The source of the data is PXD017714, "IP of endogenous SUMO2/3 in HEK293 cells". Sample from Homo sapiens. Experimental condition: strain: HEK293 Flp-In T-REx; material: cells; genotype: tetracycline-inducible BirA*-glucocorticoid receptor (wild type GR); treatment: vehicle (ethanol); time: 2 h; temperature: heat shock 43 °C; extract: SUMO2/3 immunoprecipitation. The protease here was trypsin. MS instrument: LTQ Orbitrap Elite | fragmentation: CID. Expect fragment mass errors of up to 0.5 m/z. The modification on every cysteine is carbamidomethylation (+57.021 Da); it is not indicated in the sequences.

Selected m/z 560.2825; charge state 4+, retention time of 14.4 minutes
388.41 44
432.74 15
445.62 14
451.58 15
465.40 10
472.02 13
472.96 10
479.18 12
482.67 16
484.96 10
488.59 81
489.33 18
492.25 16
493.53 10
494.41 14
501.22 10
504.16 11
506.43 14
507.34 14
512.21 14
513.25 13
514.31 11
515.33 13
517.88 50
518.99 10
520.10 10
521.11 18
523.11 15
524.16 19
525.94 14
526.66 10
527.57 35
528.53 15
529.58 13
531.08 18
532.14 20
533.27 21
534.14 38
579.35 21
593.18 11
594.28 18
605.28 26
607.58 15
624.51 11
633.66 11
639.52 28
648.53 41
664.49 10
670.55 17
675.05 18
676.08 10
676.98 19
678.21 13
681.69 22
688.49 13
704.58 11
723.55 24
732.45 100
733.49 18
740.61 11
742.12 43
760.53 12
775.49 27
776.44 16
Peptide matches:
- EGFLLSKAPEFEDSEEVRR (0.35)
- PSRPPSHPSAHGSPAPVSTM[+15.9949]PK (0.15)
More than one sequence is compatible with the scan.
Neutral mass: 2237.101 Da
Labelled peaks under the best match: 388.41: b7++ or y6++; 488.59: y12+++; 648.53: y10++; 675.05: b12++; 732.45: y12++ or b13++; 775.49: y6 or b7